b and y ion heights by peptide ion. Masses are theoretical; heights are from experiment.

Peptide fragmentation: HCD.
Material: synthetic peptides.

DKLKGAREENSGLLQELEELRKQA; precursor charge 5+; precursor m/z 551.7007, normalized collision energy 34
'218.114': 4 [y2] | '244.129': 10 [b2] | '308.200': 3 [y5(2+)] | '346.208': 4 [y3] | '357.213': 9 [b3] |
'372.722': 6 [y6(2+)] | '381.204': 3 [b10(3+)] | '410.214': 6 [b11(3+)] | '415.226': 2 [y10(3+)] | '429.221': 6 [b12(3+)] |
'437.243': 12 [y7(2+)] | '449.759': 2 [b8(2+)] | '452.921': 6 [y11(3+)] | '493.785': 26 [y8(2+)] | '502.310': 8 [y4] |
'514.280': 6 [b9(2+)] | '558.306': 42 [y9(2+)] | '571.302': 12 [b10(2+)] | '614.818': 19 [b11(2+)] | '615.394': 8 [y5] |
'622.336': 47 [y10(2+)] | '643.328': 100 [b12(2+)] | '678.878': 27 [y11(2+)] | '699.870': 78 [b13(2+)] | '735.420': 2 [y12(2+)] |
'744.436': 11 [y6] | '756.412': 10 [b14(2+)] | '763.930': 1 [y13(2+)] | '820.442': 2 [b15(2+)] | '873.479': 10 [y7] |
'986.563': 7 [y8] | '1027.553': 1 [b9] | '1115.605': 4 [y9]

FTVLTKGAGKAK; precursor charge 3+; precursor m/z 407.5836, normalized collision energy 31
'147.113': 38 [y1] | '218.150': 22 [y2] | '249.123': 35 [b2] | '266.166': 4 [y6(2+)] | '330.214': 21 [y7(2+)] |
'346.245': 4 [y3] | '348.192': 3 [b3] | '380.737': 52 [y8(2+)] | '403.266': 12 [y4] | '437.279': 92 [y9(2+)] |
'461.276': 2 [b4] | '474.303': 9 [y5] | '486.814': 100 [y10(2+)] | '531.325': 95 [y6] | '537.338': 80 [y11(2+)] |
'659.420': 38 [y7] | '760.468': 54 [y8] | '873.552': 25 [y9]

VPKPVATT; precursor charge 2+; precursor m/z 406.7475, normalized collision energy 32
'120.066': 100 [y1] | '197.128': 32 [b2] | '221.113': 32 [y2] | '325.223': 22 [b3] | '357.213': 38 [y7(2+)] |
'422.276': 15 [b4] | '488.271': 64 [y5] | '521.345': 8 [b5] | '592.382': 57 [b6] | '616.366': 27 [y6] |
'693.429': 27 [b7] | '713.419': 61 [y7]

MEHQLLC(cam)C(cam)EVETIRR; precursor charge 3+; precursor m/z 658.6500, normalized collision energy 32
'175.119': 29 [y1] | '261.090': 5 [b2] | '273.180': 6 [y4(2+)] | '387.235': 11 [y6(2+)] | '398.149': 28 [b3] |
'451.756': 2 [y7(2+)] | '526.208': 14 [b4] | '531.772': 2 [y8(2+)] | '545.352': 6 [y4] | '611.787': 20 [y9(2+)] |
'639.292': 4 [b5] | '668.329': 44 [y10(2+)] | '674.394': 2 [y5] | '724.871': 97 [y11(2+)] | '752.376': 6 [b6] |
'773.463': 2 [y6] | '788.900': 100 [y12(2+)] | '857.430': 42 [y13(2+)] | '921.951': 13 [y14(2+)]

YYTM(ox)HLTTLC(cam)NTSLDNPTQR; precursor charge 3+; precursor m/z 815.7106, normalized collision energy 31
'175.119': 21 [y1] | '303.178': 10 [y2] | '327.134': 11 [b2] | '404.225': 8 [y3] | '428.182': 4 [b3] |
'463.707': 2 [b7(2+)] | '501.278': 81 [y4] | '514.231': 3 [b8(2+)] | '516.259': 2 [y9(2+)] | '615.321': 100 [y5] |
'650.789': 3 [b10(2+)] | '653.296': 2 [y11(2+)] | '707.810': 3 [b11(2+)] | '712.276': 8 [b5] | '730.348': 99 [y6] |
'758.334': 3 [b12(2+)] | '825.360': 20 [b6] | '843.432': 62 [y7] | '926.408': 15 [b7] | '930.464': 88 [y8] |
'1027.455': 16 [b8] | '1031.512': 31 [y9] | '1059.999': 2 [y18(2+)] | '1140.539': 19 [b9] | '1141.531': 9 [y19(2+)] |
'1145.555': 31 [y10] | '1300.570': 10 [b10] | '1305.585': 14 [y11] | '1414.613': 4 [b11]

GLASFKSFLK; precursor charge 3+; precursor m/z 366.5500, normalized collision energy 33
'147.113': 96 [y1] | '171.113': 45 [b2] | '242.150': 2 [b3] | '260.197': 43 [y2] | '311.700': 6 [y5(2+)] |
'385.234': 21 [y6(2+)] | '407.265': 25 [y3] | '428.750': 47 [y7(2+)] | '464.269': 25 [y8(2+)] | '494.297': 100 [y4] |
'622.392': 80 [y5] | '769.461': 34 [y6] | '856.493': 19 [y7]

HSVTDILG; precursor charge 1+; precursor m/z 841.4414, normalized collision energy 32
'225.098': 65 [b2] | '324.167': 33 [b3] | '425.214': 11 [b4] | '540.241': 100 [b5] | '653.325': 58 [b6] |
'766.409': 30 [b7]

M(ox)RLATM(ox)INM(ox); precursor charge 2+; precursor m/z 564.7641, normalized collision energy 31
'166.053': 84 [y1] | '280.096': 100 [y2] | '304.144': 8 [b2] | '368.678': 30 [b6(2+)] | '393.180': 14 [y3] |
'425.220': 12 [b7(2+)] | '488.265': 37 [b4] | '589.313': 32 [b5] | '736.348': 96 [b6] | '849.432': 67 [b7] |
'963.475': 36 [b8]

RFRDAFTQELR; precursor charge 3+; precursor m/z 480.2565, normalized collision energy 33
'175.119': 61 [y1] | '230.643': 5 [b3(2+)] | '288.156': 63 [b4(2+)] | '288.203': 79 [y2] | '323.680': 7 [y5(2+)] |
'397.214': 4 [y6(2+)] | '417.246': 18 [y3] | '447.733': 9 [b7(2+)] | '511.762': 28 [b8(2+)] | '545.304': 24 [y4] |
'575.305': 4 [b4] | '576.283': 100 [b9(2+)] | '632.825': 14 [b10(2+)] | '641.831': 25 [y10(2+)] | '646.352': 35 [y5] |
'793.420': 10 [y6] | '864.457': 25 [y7] | '979.484': 4 [y8]